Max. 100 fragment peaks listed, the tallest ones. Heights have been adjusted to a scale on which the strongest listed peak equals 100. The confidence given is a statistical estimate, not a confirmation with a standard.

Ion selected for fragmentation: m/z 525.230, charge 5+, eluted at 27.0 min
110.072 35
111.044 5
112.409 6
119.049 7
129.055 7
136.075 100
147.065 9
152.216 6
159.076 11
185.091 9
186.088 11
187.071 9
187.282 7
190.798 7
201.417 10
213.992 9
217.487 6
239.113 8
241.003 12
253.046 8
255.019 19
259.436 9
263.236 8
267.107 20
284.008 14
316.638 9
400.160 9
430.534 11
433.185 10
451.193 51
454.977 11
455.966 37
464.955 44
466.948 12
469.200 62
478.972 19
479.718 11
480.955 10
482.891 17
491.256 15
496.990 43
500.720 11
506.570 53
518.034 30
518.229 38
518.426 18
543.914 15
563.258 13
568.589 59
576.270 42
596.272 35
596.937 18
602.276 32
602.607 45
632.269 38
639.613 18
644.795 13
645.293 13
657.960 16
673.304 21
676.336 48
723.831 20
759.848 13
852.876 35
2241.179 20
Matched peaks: 110.072 -> imm(H) | 136.075 -> imm(Y) | 159.076 -> int(TG) | 186.088 -> int(GQ) | 187.071 -> int(GQ(deam)) | 239.113 -> a2 | 267.107 -> b2 | 316.638 -> b5^2+ | 451.193 -> b4-H2O | 469.200 -> b4 | 482.891 -> y14^3+ | 491.256 -> y4 | 506.570 -> y15^3+ | 568.589 -> y17^3+ | 576.270 -> y11^2+ | 602.276 -> y18^3+ | 602.607 -> y18^3+ isotope | 632.269 -> b5 | 644.795 -> y12^2+ | 645.293 -> y19^3+ | 673.304 -> y13^2+ | 676.336 -> y6 | 723.831 -> y14^2+
Candidate peptides: {"HETTYGQ(deam)TGEATGHGHSGHGQSTQR": "95%"}
Modified residues: deamidation on Q7
Formula: C105H156N38O42
Explained intensity: 53%
Backbone bonds with an ion: 13 of 24
Source protein: Filaggrin-2 (FLG2, Q5D862)
Protein's organism: Homo sapiens
Neutral mass: 2621.114 Da

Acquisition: Sample organism: Homo sapiens. Protease used: trypsin. Spectra were acquired by HCD fragmentation.